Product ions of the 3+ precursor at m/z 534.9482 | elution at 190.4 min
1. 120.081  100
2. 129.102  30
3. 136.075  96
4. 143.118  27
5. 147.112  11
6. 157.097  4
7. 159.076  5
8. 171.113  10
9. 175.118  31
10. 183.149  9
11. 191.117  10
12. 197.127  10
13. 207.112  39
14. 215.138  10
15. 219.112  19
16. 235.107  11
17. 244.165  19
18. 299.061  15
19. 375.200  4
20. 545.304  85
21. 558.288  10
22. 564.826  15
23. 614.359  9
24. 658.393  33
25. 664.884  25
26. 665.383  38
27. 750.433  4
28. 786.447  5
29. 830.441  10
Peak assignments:
- 175.118: y1
- 375.200: y3
- 545.304: y5
- 658.393: y6
- 786.447: y7
- 219.112: b2
- 558.288: b5
- 191.117: a2
- 143.118: internal LG-CO
- 171.113: internal LG
- 120.081: Imm-F
Candidates, best first:
1) FAEPIMQQLGLAER [99%]
Modifications: none; Molecular formula: C71H115N19O21S; Intensity explained: 48%; Cleavages seen: 7 of 13; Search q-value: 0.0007; Organism: Pseudomonas putida; Measured neutral mass: 1601.823 Da; Stretches of unproven order: F1-A2, E3-I5, M6-Q7, G10-L11, A12-E13

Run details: Taxon: Pseudomonas putida KT2440. The sample: strain: PaW85 (KT2440 isogenic); material: whole cells; genotype: wild type; medium: M9 glucose + casamino acids; time: mid-log phase. Enzyme: trypsin. MS/MS acquired on LTQ Orbitrap XL.